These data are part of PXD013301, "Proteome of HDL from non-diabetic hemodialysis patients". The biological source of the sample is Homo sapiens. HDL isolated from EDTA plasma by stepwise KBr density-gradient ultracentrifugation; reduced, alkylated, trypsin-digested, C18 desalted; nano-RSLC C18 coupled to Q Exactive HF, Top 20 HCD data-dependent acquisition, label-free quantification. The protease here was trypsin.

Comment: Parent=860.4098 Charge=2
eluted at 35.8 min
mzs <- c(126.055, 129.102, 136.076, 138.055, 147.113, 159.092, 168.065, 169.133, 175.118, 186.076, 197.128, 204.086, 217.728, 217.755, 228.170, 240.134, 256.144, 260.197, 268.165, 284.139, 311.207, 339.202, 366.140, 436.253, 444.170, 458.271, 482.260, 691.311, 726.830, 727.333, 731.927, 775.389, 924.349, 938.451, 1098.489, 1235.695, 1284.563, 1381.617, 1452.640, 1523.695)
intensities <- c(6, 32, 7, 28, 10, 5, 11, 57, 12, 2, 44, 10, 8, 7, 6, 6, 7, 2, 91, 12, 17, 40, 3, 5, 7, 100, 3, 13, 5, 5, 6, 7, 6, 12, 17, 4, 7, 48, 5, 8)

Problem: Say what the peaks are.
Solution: {"136.076": "immonium Y", "159.092": "immonium W", "169.133": "a2", "175.118": "y1", "197.128": "b2", "240.134": "AAP internal", "256.144": "PW-28 internal", "268.165": "b3", "284.139": "PW internal", "311.207": "a4", "339.202": "b4", "436.253": "b5", "444.170": "PWC[Carbamidomethyl] internal", "458.271": "y4", "691.311": "y11^2", "726.830": "y12^2", "727.333": "y12^2 isotope", "775.389": "y7", "938.451": "y8", "1098.489": "y9", "1284.563": "y10", "1381.617": "y11", "1523.695": "y13"}

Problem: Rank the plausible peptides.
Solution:
1. PVAAPWC[Carbamidomethyl]YTTDPSVR (confident, 99%)

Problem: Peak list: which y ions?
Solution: y1, y4, y7, y8, y9, y10, y11, y12 and y13.

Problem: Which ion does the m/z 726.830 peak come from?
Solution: m/z 726.830 corresponds to y12^2, i.e. the last 12 residues (APWCYTTDPSVR), charge 2+.

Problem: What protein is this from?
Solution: Apolipoprotein(a) (LPA, P08519), residues 994 to 1008.